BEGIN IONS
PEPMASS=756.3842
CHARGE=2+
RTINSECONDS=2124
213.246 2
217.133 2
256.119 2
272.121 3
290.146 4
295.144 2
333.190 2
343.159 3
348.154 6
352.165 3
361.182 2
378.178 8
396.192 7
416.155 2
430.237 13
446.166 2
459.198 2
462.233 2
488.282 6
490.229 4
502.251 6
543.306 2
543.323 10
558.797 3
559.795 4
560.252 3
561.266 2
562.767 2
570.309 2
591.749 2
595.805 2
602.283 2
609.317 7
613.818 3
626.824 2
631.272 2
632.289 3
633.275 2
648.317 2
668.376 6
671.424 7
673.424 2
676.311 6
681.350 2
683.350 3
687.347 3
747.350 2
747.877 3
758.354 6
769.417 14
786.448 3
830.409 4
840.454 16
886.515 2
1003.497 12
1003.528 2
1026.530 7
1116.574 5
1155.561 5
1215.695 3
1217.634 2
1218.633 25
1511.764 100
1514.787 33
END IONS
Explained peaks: 295.144 [b2], 333.190 [y3], 378.178 [b3-H2O], 396.192 [b3], 430.237 [y4], 502.251 [y9++], 543.323 [y5], 558.797 [y10++], 609.317 [y11++], 671.424 [y6], 747.877 [prec-NH3++], 769.417 [y7-NH3], 786.448 [y7], 1003.497 [y9], 1116.574 [y10], 1217.634 [y11], 1511.764 [prec]
Possible sequences:
  FFTLGC(+57.02)DKLPSAR, very strong, 99%
PTMs: carbamidomethylation on C6
Formula: C68H106N18O19S
Calculated monoisotopic mass: 1510.7602 Da
Precursor mass error: -4.2 ppm
Cleavages seen: 8 of 12
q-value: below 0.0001
Source protein: DNA topoisomerase 4 subunit A (parC, O54478)
Organism: Caulobacter vibrioides
Precursor neutral mass: 1510.754 Da

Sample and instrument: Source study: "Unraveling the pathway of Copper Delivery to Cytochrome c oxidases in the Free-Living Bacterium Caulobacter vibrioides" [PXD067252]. The specimen is from Caulobacter vibrioides NA1000. Experimental condition: strain: NA1000; material: whole cells. Proteins were subjected to digestion with trypsin. Spectra from timsTOF Pro.